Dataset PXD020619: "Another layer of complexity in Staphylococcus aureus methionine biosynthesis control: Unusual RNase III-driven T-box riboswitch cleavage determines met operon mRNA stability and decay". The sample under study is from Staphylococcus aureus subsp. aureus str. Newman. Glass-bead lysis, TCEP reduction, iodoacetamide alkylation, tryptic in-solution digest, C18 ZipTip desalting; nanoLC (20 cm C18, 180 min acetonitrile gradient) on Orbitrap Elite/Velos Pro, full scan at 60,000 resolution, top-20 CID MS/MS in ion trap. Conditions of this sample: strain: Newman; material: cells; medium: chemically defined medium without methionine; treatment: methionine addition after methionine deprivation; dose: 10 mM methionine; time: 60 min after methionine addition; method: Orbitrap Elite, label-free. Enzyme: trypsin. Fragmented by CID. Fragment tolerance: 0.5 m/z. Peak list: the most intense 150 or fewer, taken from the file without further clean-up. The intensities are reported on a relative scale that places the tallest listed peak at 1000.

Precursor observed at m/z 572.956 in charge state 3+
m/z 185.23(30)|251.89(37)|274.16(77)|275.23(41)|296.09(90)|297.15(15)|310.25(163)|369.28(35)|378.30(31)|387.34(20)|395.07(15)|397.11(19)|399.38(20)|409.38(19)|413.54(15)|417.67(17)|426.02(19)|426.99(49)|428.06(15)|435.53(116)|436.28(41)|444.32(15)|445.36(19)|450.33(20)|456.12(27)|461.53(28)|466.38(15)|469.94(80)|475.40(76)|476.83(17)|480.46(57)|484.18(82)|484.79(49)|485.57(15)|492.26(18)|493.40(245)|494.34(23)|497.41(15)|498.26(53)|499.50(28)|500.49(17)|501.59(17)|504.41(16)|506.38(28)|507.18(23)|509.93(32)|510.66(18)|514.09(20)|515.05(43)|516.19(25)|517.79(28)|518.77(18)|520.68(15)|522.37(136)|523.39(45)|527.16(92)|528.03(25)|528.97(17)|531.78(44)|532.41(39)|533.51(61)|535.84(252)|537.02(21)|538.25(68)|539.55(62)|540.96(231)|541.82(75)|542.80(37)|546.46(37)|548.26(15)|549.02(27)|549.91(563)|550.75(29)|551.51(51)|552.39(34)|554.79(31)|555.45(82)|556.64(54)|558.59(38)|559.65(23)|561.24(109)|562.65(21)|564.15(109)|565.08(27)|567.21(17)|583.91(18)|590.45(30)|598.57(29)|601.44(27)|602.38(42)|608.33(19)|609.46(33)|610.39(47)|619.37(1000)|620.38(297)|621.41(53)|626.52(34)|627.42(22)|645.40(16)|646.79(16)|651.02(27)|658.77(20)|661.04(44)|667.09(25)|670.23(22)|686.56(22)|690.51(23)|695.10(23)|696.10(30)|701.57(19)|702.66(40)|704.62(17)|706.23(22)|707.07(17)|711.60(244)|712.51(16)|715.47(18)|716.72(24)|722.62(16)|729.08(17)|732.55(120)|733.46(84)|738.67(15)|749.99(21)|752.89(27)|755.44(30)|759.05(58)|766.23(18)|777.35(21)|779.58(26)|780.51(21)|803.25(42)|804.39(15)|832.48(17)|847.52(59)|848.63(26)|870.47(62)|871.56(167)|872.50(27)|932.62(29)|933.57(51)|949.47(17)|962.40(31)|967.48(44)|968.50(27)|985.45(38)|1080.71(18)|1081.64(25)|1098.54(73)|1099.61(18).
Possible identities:
#1 [Carbamidomethyl]-THTTKEDDIPSFIR - 0.70
#2 TH[Carbamidomethyl]TTKEDDIPSFIR - 0.20
Peak annotations for the leading candidate: 619.37: y(5), 549.91: b(9) 2+, 620.38: y(5) isotope, 493.40: b(8) 2+, 711.60: y(12) 2+, 540.96: b(9)-H2O 2+, 310.25: y(5) 2+, 522.37: y(4), 732.55: y(6), 296.09: b(2), 484.18: b(8)-H2O 2+, 1098.54: b(9), 870.47: b(7), 847.52: y(7), 498.26: b(4), 523.39: y(4) isotope, 985.45: b(8), 755.44: b(6), 848.63: y(7) isotope, 1099.61: b(9) isotope